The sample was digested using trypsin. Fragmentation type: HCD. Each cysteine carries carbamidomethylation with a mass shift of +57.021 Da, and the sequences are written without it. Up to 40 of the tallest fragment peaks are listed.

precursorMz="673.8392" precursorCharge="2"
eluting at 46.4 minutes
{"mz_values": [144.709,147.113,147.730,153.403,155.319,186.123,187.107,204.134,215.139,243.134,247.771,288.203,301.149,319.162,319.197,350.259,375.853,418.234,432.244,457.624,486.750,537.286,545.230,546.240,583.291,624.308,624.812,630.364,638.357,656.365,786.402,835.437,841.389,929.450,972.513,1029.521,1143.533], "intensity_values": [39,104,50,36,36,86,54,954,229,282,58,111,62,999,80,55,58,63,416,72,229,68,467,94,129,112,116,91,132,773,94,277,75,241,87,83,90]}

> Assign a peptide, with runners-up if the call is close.
#1 VSSTHAQFAVDGK (prob. 99%)

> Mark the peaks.
147.113 (y1), 204.134 (y2), 319.162 (y3), 418.234 (y4), 835.437 (y8), 486.750 (y9^2), 624.308 (y12^2), 187.107 (b2), 583.291 (b6), 929.450 (b9), 1143.533 (b11), 186.123 (y2-18), 301.149 (y3-18), 841.389 (b8-17), 624.812 (y12^2 13C)